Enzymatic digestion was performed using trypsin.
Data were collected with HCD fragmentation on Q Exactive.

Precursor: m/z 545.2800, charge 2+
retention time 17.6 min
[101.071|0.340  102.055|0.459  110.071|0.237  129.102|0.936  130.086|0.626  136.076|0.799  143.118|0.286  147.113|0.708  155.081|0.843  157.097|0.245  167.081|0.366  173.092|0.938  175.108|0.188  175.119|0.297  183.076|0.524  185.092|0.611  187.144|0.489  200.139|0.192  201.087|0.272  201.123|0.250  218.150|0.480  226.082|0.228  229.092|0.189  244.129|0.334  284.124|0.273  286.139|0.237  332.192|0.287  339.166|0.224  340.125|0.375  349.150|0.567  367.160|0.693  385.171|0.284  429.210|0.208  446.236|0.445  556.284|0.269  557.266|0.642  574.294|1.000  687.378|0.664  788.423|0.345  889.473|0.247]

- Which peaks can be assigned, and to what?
  147.11 y1+ +K, 218.15 y2+ +A, 332.19 y3+ +N, 446.24 y4+ +N, 574.29 y5+ +Q, 687.38 y6+ +I, 788.42 y7+ +T, 889.47 y8+ +T, 201.09 b2+ +EA, 129.10 y1-H2O+, 130.09 y1-NH3+, 200.14 y2-H2O+, 201.12 y2-NH3+, 429.21 y4-NH3+, 557.27 y5-NH3+, 183.08 b2-H2O+, 284.12 b3-H2O+, 385.17 b4-H2O+, 102.06 a1+, 173.09 a2+, 229.09 internal NN, 101.07 imm. Q

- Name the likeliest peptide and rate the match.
    EATTIQNNAK | very high